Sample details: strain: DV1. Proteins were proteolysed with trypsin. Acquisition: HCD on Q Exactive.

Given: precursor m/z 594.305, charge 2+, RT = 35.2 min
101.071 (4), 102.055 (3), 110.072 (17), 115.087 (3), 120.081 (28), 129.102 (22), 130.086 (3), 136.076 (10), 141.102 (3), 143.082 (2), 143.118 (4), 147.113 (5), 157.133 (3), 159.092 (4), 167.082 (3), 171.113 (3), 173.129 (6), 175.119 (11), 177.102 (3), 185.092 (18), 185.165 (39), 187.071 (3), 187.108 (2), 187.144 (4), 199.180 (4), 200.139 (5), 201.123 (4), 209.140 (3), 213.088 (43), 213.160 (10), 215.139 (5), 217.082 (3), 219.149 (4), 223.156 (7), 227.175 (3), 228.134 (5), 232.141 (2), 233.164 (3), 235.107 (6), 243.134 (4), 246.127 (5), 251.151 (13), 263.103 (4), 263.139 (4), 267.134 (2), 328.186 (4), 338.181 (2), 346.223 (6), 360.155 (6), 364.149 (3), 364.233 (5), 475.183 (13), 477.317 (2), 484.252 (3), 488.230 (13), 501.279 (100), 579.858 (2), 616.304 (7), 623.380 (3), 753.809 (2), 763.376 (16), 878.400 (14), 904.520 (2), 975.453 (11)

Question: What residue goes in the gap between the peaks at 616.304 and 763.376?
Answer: With a residue mass of 147.068, phenylalanine (F) matches the gap of 147.072.

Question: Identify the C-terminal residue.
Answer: Arginine [R].

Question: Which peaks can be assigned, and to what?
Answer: 175.119 is y1 +R, 232.141 is y2 +G, 501.279 is y5 +PAT, 616.304 is y6 +D, 763.376 is y7 +F, 878.400 is y8 +D, 975.453 is y9 +P, 488.230 is y9^2, 213.160 is b2 +LV, 484.252 is y5-NH3, 185.165 is a2, 185.092 is int PD-CO, 213.088 is int PD, 235.107 is int DF-CO, 263.103 is int DF, 360.155 is int PDF, 475.183 is int PDFD, 120.081 is imm(F)

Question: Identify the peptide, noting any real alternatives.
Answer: LVPDFDPATGR 0.99

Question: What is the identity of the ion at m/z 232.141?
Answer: The m/z 232.141 peak is y2, meaning the last 2 residues (GR), charge 1+.

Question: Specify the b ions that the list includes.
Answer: b2.

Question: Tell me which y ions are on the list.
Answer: y1, y2, y5, y6, y7, y8 and y9.

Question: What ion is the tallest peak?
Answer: Ion y5 is the peak at m/z 501.279: the last 5 residues (PATGR), charge 1+.